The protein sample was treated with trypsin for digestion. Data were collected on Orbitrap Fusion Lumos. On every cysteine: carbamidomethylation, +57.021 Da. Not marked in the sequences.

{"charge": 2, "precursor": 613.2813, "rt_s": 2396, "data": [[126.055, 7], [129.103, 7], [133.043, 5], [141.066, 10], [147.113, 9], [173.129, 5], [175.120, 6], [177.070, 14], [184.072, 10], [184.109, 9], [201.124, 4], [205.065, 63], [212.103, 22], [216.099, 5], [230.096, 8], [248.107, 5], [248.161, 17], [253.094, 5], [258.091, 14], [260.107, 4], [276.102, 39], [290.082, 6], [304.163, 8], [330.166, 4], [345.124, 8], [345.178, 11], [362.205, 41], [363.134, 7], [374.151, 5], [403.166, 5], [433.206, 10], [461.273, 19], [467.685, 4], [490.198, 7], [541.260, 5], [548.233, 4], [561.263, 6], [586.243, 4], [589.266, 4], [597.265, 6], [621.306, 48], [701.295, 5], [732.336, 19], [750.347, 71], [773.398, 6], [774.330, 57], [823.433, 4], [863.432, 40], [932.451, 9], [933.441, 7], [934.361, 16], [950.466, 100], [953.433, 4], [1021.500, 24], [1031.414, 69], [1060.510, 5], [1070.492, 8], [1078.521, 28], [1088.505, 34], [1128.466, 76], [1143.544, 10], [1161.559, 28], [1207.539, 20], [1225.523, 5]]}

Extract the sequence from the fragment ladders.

The precursor at m/z 613.2813 with charge 2+ has a neutral mass of 1224.548 Da.

Starting from water plus a proton (19.018), the y series reads from the C-terminus:
y1 147.113: +128.095 = K
y2 248.161: +101.048 = T
y3 362.205: +114.044 = N
y4 461.273: +99.068 = V
y5 621.306: +160.033 = C(+57.02)
y6 750.347: +129.041 = E
y7 863.432: +113.085 = L/I
y8 950.466: +87.034 = S
y9 1021.500: +71.034 = A
y10 1078.521: +57.021 = G
Final y -> MH+: 147.03 = M(+15.99)

With a proton (1.007) as the starting point, the b ladder from the N-terminus reads:
b2 205.065: +204.058 = a gap that may be G + M(+15.99) (this step gives no order)
b3 276.102: +71.037 = A
b4 363.134: +87.032 = S

Result: M(+15.99)GASLECVNTK, 1224.548 Da (calculated). These steps cannot tell L from I.

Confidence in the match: high, 99%
Ions assigned: 129.103 y1-H2O, 133.043 immonium C(cam), 141.066 b2-CH4SO, 147.113 y1, 173.129 int(SL-CO), 177.070 a2, 201.124 int(SL), 205.065 b2, 212.103 b3-CH4SO, 216.099 int(NT), 248.107 a3, 248.161 y2, 258.091 b3-H2O, 260.107 int(CV), 276.102 b3, 290.082 int(EC), 330.166 int(SLE), 345.124 b4-H2O, 345.178 y3-NH3, 362.205 y3, 363.134 b4, 374.151 int(CVN), 403.166 int(LEC), 461.273 y4, 490.198 int(SLEC), 541.260 b6-CH4SO, 621.306 y5, 701.295 b7-CH4SO, 732.336 y6-H2O, 750.347 y6, 863.432 y7, 932.451 y8-H2O, 933.441 y8-NH3, 950.466 y8, 1021.500 y9, 1060.510 y10-H2O, 1078.521 y10